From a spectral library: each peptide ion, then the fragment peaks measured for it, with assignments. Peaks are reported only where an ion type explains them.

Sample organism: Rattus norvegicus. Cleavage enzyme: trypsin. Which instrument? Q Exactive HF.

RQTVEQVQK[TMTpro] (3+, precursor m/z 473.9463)
[112.087,3] <imm R-NH3>;
[226.164,6] <y1++>;
[240.097,9] <internal EQ-H2O>;
[243.145,3] <b4++>;
[258.108,4] <internal EQ>;
[285.167,7] <b2>;
[290.193,3] <y2++>;
[305.214,28] <tag ion>;
[368.203,4] <b3-H2O>;
[386.214,19] <b3>;
[451.319,83] <y1>;
[457.288,18] <a4>;
[485.282,50] <b4>;
[561.368,26] <y2-H2O>;
[562.350,52] <y2-NH3>;
[579.378,57] <y2>;
[586.330,18] <a5>;
[614.324,99] <b5>;
[678.446,12] <y3>;
[714.388,30] <a6>;
[724.373,3] <b6-H2O>;
[742.383,100] <b6>;
[813.456,26] <a7>;
[841.451,11] <b7>
Assignment confidence: almost certain

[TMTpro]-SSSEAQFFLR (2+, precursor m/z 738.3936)
[120.081,12] <imm F>;
[158.092,2] <y1-NH3>;
[175.119,13] <y1>;
[271.177,3] <y2-NH3>;
[288.203,2] <y2>;
[305.215,2] <tag ion>;
[347.174,1] <internal AQF>;
[392.247,3] <b1>;
[418.245,2] <y3-NH3>;
[435.272,2] <y3>;
[565.312,1] <y4-NH3>;
[566.310,1] <b3>;
[582.340,2] <y4>;
[667.359,1] <a4>;
[695.353,10] <b4>;
[710.399,1] <y5>;
[766.391,6] <b5>;
[781.436,12] <y6>;
[866.454,2] <a6>;
[894.449,11] <b6>;
[910.480,2] <y7>;
[997.511,3] <y8>;
[1013.523,1] <a7>;
[1041.518,6] <b7>;
[1084.543,5] <y9>;
[1188.587,3] <b8>;
[1475.782,100] <p>
Assignment confidence: almost certain

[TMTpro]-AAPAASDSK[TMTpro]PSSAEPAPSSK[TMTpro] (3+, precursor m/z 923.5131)
[305.214,15] <tag ion>;
[348.257,5] <a1>;
[376.252,30] <b1>;
[419.294,4] <a2>;
[447.289,39] <b2>;
[451.320,16] <y1>;
[538.352,9] <y2>;
[615.378,7] <b4>;
[686.415,10] <b5>;
[722.437,83] <y4>;
[793.480,8] <y5>;
[888.473,22] <b7>;
[890.526,78] <y6>;
[975.510,4] <b8>;
[1001.559,6] <y7-H2O>;
[1090.610,6] <y8>;
[1177.641,7] <y9>;
[1361.724,38] <y11>;
[1379.814,14] <a9>;
[1389.800,4] <b9-H2O>;
[1407.809,47] <b9>;
[1591.896,4] <b11>;
[1678.926,8] <b12>;
[1721.971,5] <a13>;
[1749.959,16] <b13>;
[1794.025,4] <y12>;
[1851.009,9] <a14>;
[1879.005,50] <b14>;
[1881.054,18] <y13>;
[1976.062,4] <b15>;
[2019.099,5] <a16>;
[2047.095,19] <b16>;
[2083.115,4] <y15>;
[2322.241,19] <y18>;
[2393.285,8] <y19>;
[2768.528,100] <p>
Assignment confidence: almost certain

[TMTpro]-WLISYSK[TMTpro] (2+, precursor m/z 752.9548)
[305.215,21] <tag ion>;
[451.320,24] <y1>;
[463.299,24] <a1>;
[491.294,56] <b1>;
[538.352,26] <y2>;
[576.383,8] <a2>;
[604.378,55] <b2>;
[689.468,7] <a3>;
[701.416,21] <y3>;
[717.462,44] <b3>;
[743.949,3] <p-H2O++>;
[770.438,3] <y4-H2O>;
[776.500,2] <a4>;
[786.484,7] <b4-H2O>;
[788.448,61] <y4>;
[804.494,23] <b4>;
[901.531,29] <y5>;
[939.563,5] <a5>;
[949.548,11] <b5-H2O>;
[967.559,9] <b5>;
[1014.617,29] <y6>;
[1054.590,9] <b6>;
[1504.903,100] <p>
Assignment confidence: almost certain